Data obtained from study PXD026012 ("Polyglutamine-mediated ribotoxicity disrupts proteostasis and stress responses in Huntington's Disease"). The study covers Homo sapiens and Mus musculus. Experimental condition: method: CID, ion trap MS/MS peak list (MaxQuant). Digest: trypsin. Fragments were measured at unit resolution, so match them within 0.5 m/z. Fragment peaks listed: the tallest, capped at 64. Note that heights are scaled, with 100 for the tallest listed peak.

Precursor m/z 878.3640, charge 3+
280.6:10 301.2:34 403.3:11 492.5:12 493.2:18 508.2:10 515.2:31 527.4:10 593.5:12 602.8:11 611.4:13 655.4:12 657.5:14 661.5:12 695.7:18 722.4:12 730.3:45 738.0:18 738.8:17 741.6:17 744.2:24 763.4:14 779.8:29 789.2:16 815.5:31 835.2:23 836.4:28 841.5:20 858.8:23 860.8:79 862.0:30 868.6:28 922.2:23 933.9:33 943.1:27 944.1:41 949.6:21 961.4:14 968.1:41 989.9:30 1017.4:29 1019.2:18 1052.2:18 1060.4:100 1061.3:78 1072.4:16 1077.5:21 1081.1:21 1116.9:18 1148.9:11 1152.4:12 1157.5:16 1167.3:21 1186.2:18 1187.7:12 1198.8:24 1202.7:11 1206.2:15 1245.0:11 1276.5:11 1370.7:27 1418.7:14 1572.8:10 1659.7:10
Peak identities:
301.2: y3
515.2: b4
655.4: y6
815.5: y7
835.2: y13(2+)
836.4: b7
933.9: y15-18(2+)
943.1: y15(2+)
989.9: b15(2+)
1060.4: y17(2+) or b9-18
1116.9: y18(2+)
1167.3: b18(2+)
Best hit: (ac)-MNNLSFSELC(cam)C(cam)LFC(cam)C(cam)PPC(cam)PGK, 0.90
PTMs: acetylation on the N-terminus, carbamidomethylation on C10, carbamidomethylation on C11, carbamidomethylation on C14, carbamidomethylation on C15 and carbamidomethylation on C18
Theoretical neutral mass: 2632.0711 Da
Intensity explained: 27%
Backbone bonds with an ion: 8 of 20
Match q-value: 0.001
Residues whose order the peaks leave open: M1-N3, S5-F6, L9-C14, P16-C18, P19-K21